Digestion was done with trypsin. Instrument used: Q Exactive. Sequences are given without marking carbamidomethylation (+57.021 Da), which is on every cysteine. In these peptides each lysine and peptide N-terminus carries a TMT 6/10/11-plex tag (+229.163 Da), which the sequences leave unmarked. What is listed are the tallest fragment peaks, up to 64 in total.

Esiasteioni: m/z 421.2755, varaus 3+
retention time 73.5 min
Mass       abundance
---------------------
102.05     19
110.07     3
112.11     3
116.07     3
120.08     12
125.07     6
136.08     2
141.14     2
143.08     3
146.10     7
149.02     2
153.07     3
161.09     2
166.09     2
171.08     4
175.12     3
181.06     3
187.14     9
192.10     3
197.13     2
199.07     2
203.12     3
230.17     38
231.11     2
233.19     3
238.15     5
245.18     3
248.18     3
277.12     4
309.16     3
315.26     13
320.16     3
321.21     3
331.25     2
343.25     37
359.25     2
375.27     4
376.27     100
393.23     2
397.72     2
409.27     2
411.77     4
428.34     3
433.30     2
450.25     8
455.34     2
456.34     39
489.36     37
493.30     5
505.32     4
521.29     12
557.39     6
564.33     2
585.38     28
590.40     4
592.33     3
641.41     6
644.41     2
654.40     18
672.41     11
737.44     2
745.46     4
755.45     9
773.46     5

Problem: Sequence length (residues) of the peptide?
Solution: It contains 7 residues.

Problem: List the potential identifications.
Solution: ILESTLK (confidence 98%)

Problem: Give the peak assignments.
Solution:
mz,ion
102.05,immonium E
230.17,whole tag
245.18,y2++
315.26,a1
343.25,b1
359.25,y1-NH3
376.27,y1
428.34,a2
456.34,b2
489.36,y2
557.39,a3
585.38,b3
590.40,y3
644.41,a4
654.40,b4-H2O
672.41,b4
745.46,a5
755.45,b5-H2O
773.46,b5